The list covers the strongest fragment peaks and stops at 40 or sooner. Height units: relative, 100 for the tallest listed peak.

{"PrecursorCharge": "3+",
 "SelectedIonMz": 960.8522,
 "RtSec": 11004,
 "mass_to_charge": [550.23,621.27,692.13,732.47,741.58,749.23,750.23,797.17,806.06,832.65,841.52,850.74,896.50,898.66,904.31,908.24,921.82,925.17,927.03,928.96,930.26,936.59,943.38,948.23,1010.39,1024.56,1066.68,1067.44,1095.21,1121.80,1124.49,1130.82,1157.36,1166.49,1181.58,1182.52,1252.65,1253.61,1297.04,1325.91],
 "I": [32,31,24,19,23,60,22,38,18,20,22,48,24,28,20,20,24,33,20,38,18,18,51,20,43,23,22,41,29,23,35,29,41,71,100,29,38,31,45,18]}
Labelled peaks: 550.23 (y6), 621.27 (y7), 692.13 (y8), 749.23 (y9), 896.50 (y10), 1010.39 (y12), 1067.44 (y13), 1124.49 (y14), 1181.58 (y15), 1252.65 (y16), 850.74 (b16²⁺), 1066.68 (b22²⁺), 1095.21 (b23²⁺), 1130.82 (b24²⁺), 1166.49 (b25²⁺), 1297.04 (b28²⁺), 1024.56 (b9-H2O), 806.06 (b15-H2O²⁺), 841.52 (b16-H2O²⁺), 898.66 (b18-H2O²⁺), 927.03 (b19-H2O²⁺), 1121.80 (b24-H2O²⁺), 750.23 (y9 iso1), 1182.52 (y15 iso1), 1253.61 (y16 iso1)
Matches: {"SLVGLGGTK(tmt)SISISVAGGGGGFGAAGGFGGR": "90%"}
Elemental formula: C123[13C]4H207N36[15N]O39 | Calculated monoisotopic mass: 2879.5456 Da | Intensity explained: 69% | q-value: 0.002 | Order not fixed by the main ion series: S1-V15, G26-F28, G29-R31

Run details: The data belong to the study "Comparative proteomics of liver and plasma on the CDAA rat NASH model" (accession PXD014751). Biological source: Rattus norvegicus. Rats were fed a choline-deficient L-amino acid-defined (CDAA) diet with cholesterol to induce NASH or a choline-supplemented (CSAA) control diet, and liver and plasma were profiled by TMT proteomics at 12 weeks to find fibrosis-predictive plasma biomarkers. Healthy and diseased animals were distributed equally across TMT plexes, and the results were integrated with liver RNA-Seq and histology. The sample: strain: Han Wistar (RjHan:WI); time: 12 weeks on diet; diet: CDAA and CSAA animals mixed in one TMT plex. enzyme=trypsin. These are CID spectra acquired on Orbitrap Fusion Lumos. Expect fragment mass errors of up to 0.5 m/z.